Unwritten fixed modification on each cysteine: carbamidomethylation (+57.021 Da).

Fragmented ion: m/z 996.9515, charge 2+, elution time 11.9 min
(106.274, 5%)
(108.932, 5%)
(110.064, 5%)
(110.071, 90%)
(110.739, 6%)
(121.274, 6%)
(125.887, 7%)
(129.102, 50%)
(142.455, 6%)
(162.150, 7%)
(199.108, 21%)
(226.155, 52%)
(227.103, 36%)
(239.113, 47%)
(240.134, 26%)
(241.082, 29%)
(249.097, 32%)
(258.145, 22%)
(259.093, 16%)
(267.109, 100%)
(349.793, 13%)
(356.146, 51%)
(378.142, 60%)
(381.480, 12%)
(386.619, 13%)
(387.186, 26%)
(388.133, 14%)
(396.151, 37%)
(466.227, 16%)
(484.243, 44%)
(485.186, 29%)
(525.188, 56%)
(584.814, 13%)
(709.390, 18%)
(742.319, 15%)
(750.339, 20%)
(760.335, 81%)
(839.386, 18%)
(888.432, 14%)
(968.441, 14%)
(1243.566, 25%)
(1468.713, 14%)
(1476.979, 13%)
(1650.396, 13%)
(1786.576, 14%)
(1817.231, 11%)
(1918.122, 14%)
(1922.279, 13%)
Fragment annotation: 110.071 is immonium H | 129.102 is y1-H2O+ | 199.108 is int. EP-CO | 226.155 is int. PK | 227.103 is int. EP | 239.113 is a2+ | 241.082 is int. EE-H2O | 249.097 is b2-H2O+ | 258.145 is y2-H2O+ | 259.093 is int. EE | 267.109 is b2+ | 356.146 is int. EEP | 378.142 is b3-H2O+ | 387.186 is y3-H2O+ | 388.133 is int. EEE | 396.151 is b3+ | 484.243 is int. EEPK | 485.186 is int. EEEP | 525.188 is b4+ | 709.390 is int. PKPEEK | 742.319 is y6-H2O+ | 750.339 is b6+ | 760.335 is y6+ | 888.432 is y7+ | 1243.566 is y10+ | 1468.713 is y12+
Proposed peptide: HEEEPKPEEKPEEEEK
Confidence in the match: 0.90
Molecular formula: C84H129N21O35 | Calculated monoisotopic mass: 1991.8960 Da | Error: -3.8 ppm | Precursor neutral mass: 1991.888 Da

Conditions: The sample: run type: standard. Ions fragmented via HCD. The peptides are synthetic standards.